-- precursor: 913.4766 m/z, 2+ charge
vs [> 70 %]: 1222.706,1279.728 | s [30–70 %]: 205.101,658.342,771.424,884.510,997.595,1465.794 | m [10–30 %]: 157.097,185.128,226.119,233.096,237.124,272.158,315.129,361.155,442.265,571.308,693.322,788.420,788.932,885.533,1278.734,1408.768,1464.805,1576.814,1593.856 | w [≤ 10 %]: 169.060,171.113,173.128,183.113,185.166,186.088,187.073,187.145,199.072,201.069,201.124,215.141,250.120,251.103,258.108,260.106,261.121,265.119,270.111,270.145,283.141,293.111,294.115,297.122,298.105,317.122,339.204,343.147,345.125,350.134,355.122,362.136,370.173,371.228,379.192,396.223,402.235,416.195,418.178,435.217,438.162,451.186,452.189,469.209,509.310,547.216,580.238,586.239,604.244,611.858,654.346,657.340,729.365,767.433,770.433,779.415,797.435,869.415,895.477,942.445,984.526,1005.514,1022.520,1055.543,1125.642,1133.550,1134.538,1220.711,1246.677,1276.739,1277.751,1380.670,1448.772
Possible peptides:
#1 TMQGEGPQLLLSEAVSR[Label:13C(6)15N(4)] (confidence 99%)
Modifications: a heavy SILAC label on R17 | Formula: C70[13C]6H130N18[15N]4O27S | Calculated mass: 1824.9279 Da | Precursor mass error: +5.9 ppm | Share of listed intensity explained: 68% | Bond coverage: 15 of 16 | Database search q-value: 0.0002 | Protein match: Large proline-rich protein BAG6 (BAG6, P46379) | Location: 1053-1069 | Taxon: Homo sapiens | Measured neutral mass: 1824.939 Da | Order not shown by the fragments: T1-M2
Identified fragments: 169.06: int(GE-H2O); 171.11: int(AV); 173.13: int(LS-CO); 183.11: int(LS-H2O); 185.13: y1+; 186.09: int(QG); 187.07: int(GE); 201.12: int(LS); 205.10: a2+; 226.12: int(PQ); 233.10: b2+; 260.11: int(MQ); 272.16: y2+; 283.14: int(GPQ); 297.12: int(QGE-H2O); 315.13: int(QGE); 339.20: int(PQL); 343.15: b3-H2O+; 361.16: b3+; 371.23: y3+; 396.22: int(GPQL); 418.18: b4+; 442.27: y4+; 547.22: b5+; 571.31: y5+; 604.24: b6+; 611.86: y11++; 658.34: y6+; 771.42: y7+; 788.42: y15-H2O++; 797.44: y15++; 884.51: y8+; 942.45: b9+; 997.60: y9+; 1125.64: y10+; 1222.71: y11+; 1279.73: y12+; 1408.77: y13+; 1448.77: y14-NH3+; 1465.79: y14+; 1576.81: y15-NH3+; 1593.86: y15+

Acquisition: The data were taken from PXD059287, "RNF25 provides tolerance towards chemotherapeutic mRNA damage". Organism(s): Homo sapiens. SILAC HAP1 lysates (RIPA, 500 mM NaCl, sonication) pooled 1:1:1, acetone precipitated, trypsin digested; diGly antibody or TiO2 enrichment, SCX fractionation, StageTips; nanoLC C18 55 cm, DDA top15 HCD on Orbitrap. Recorded for this sample: strain: HAP1; material: cells; dose: 5 µM; time: 4 hours; extract: diGly (ubiquitin remnant) peptide enrichment. The peptides come from proteins digested with trypsin. Acquisition details: instrument Q Exactive Plus, fragmentation HCD.